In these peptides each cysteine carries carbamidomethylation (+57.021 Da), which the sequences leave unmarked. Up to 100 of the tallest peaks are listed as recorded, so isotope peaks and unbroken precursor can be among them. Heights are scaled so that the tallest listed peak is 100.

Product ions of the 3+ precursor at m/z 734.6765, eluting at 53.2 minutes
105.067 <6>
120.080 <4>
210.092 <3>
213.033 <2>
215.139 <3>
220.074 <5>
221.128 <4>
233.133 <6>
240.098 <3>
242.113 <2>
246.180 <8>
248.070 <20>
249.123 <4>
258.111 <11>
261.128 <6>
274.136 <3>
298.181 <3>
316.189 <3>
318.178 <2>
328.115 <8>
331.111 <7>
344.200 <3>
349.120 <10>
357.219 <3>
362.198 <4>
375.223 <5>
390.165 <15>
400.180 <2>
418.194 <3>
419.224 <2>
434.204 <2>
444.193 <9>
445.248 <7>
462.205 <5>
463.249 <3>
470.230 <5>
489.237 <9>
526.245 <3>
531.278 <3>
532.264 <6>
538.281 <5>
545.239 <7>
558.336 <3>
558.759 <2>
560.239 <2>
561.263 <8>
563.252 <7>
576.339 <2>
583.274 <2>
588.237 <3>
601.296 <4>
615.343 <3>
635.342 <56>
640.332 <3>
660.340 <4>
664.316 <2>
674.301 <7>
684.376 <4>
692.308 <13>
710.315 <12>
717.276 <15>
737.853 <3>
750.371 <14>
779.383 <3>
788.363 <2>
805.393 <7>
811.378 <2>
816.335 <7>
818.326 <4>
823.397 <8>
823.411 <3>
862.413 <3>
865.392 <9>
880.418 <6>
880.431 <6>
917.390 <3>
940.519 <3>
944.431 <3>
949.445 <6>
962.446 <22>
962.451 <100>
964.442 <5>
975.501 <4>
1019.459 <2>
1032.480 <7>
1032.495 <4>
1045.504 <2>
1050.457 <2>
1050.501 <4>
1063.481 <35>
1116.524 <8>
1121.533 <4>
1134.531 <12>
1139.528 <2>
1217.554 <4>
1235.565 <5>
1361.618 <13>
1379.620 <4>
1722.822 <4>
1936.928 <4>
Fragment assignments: 246.180: y2 +VK; 375.223: y3 +E; 538.281: y4 +Y; 635.342: y5 +P; 318.178: y5^2; 750.371: y6 +D; 865.392: y7 +D; 962.446: y8 +P; 1063.481: y9 +T; 532.264: y9^2; 1134.531: y10 +A; 1235.565: y11 +T; 1379.620: y13 +GS; 248.070: b2 +SC; 349.120: b3 +T; 462.205: b4 +L; 563.252: b5 +T; 710.315: b6 +F; 823.397: b7 +L; 880.418: b8 +G; 1139.528: b11 +STA; 357.219: y3-18; 261.128: y4-17^2; 944.431: y8-18; 1045.504: y9-18; 1116.524: y10-18; 558.759: y10-18^2; 1217.554: y11-18; 1361.618: y13-18; 737.853: y14-18^2; 811.378: y15-18^2; 1722.822: y16-18; 1936.928: y18-18; 331.111: b3-18; 444.193: b4-18; 545.239: b5-18; 692.308: b6-18; 805.393: b7-18; 862.413: b8-18; 949.445: b9-18; 1050.501: b10-18; 1121.533: b11-18; 220.074: a2; 434.204: a4; 215.139: int. TL; 221.128: int. TF-28; 249.123: int. TF; 274.136: int. TAT; 298.181: int. TLT-18; 316.189: int. TLT; 328.115: int. PDD; 390.165: int. PYE; 419.224: int. TFLG; 463.249: int. TLTF; 489.237: int. PYEV; 588.237: int. PDDPY; 717.276: int. PDDPYE; 120.080: imm F
Suggested sequence: SCTLTFLGSTATPDDPYEVK [0.99]
PTMs: only the fixed ones
Chemical formula: C96H148N22O35S
Monoisotopic mass: 2201.0198 Da
Error: -5.5 ppm
Explained intensity: 63%
Backbone bonds with an ion: 17 of 19
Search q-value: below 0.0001
Neutral mass: 2201.008 Da

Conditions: Protein cleavage by trypsin.